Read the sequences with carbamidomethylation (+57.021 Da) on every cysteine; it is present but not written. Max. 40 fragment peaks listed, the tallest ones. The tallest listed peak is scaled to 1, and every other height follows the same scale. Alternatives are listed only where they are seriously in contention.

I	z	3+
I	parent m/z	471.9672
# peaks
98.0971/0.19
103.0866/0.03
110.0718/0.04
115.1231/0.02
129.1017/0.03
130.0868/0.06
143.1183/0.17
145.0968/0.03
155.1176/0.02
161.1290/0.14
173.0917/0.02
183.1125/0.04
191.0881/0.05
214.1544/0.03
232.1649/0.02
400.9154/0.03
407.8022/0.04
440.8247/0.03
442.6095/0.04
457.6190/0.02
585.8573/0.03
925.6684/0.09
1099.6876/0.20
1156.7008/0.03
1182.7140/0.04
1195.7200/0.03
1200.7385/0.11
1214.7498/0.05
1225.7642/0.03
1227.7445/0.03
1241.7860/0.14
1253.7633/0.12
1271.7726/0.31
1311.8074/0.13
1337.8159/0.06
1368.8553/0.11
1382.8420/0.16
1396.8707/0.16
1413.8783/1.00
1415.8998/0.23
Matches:
1. ATQTTLIRRLIK (confidence 0.60)
2. anything else (confidence 0.40)
Neutral mass: 1412.880 Da
Fragment matches: 1241.7860 = y10, 130.0868 = y1-NH3, 129.1017 = y1-H2O, 145.0968 = a2, 173.0917 = b2

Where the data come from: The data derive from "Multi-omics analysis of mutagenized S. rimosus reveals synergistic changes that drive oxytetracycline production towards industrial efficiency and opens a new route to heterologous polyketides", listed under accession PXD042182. The sample was prepared from Streptomyces rimosus subsp. rimosus. Experimental condition: material: cells. The digest was prepared with trypsin. Analysis was carried out on Q Exactive HF. Processing: isotope clusters collapsed and converted to charge 1; other peaks left as measured.